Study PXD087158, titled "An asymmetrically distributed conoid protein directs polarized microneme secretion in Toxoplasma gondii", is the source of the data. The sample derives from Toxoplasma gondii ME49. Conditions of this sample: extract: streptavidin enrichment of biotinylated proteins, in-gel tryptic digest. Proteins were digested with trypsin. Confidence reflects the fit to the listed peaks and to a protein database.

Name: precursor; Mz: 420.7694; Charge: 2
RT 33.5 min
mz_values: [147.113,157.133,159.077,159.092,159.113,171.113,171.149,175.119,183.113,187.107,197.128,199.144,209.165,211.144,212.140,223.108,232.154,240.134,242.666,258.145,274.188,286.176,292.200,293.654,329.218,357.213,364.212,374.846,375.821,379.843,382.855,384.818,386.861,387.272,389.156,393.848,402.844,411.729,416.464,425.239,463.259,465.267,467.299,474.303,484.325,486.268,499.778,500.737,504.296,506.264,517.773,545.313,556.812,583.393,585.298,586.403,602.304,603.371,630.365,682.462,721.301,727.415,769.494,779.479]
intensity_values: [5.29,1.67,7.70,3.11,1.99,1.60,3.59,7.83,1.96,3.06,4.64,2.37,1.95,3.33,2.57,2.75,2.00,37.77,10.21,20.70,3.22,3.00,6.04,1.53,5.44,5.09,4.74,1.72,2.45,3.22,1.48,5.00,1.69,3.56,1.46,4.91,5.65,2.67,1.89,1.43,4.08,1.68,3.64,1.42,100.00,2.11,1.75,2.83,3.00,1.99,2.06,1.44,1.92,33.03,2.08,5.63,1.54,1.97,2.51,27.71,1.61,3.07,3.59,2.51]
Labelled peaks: 175.12 = y1 +R, 274.19 = y2 +V, 387.27 = y3 +L, 484.33 = y4 +P, 242.67 = y4(2+), 583.39 = y5 +V, 292.20 = y5(2+), 682.46 = y6 +V, 769.49 = y7 +S, 159.08 = b2 +AS, 258.15 = b3 +V, 357.21 = b4 +V, 467.30 = y4-NH3, 240.13 = b3-H2O, 329.22 = a4, 159.11 = internal-SV-CO, 171.15 = internal-VV-CO, 187.11 = internal-SV, 197.13 = internal-VP, 199.14 = internal-VV, 211.14 = internal-PL, 286.18 = internal-SVV
Rank 1: ASVVPLVR (confident)
Backbone bonds with an ion: 7 of 7
Protein: Chorein N-terminal domain-containing protein (TGME49_291180, S8F0C5)
Location: 2916-2923
Precursor neutral mass: 839.524 Da